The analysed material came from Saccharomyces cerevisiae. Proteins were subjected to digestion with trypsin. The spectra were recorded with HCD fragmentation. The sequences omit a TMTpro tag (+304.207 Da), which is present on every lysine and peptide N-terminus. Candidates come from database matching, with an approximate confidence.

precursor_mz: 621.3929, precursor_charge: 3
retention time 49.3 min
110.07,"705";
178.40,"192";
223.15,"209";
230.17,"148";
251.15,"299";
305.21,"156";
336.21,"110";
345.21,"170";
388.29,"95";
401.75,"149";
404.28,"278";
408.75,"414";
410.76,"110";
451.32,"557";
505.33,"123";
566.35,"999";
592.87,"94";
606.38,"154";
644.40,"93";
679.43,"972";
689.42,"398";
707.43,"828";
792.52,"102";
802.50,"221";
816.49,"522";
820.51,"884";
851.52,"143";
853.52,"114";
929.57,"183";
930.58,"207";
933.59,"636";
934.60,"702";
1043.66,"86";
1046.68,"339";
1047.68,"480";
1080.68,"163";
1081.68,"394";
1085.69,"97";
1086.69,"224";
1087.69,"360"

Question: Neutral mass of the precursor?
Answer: It comes to 1861.157 Da, via (m/z − 1.00728) × 3.

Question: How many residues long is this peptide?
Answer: 11 residues.

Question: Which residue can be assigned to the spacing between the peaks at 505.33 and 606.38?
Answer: The difference is 101.05, which corresponds to threonine (T), residue mass 101.05.

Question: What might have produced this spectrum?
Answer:
1. VTTTIILHLDK	99%

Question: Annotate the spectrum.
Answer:
mz,ion
110.07,H immonium
223.15,int(LH-CO)
251.15,int(LH)
305.21,intact tag
404.28,b1
408.75,y4²⁺
451.32,y1
505.33,b2
566.35,y2
606.38,b3
679.43,y3
689.42,b4-H2O
707.43,b4
792.52,a5
802.50,b5-H2O
816.49,y4
820.51,b5
929.57,y5
930.58,y5 M+1
933.59,b6
934.60,b6 M+1
1046.68,b7

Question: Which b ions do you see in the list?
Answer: b1, b2, b3, b4, b5, b6 and b7.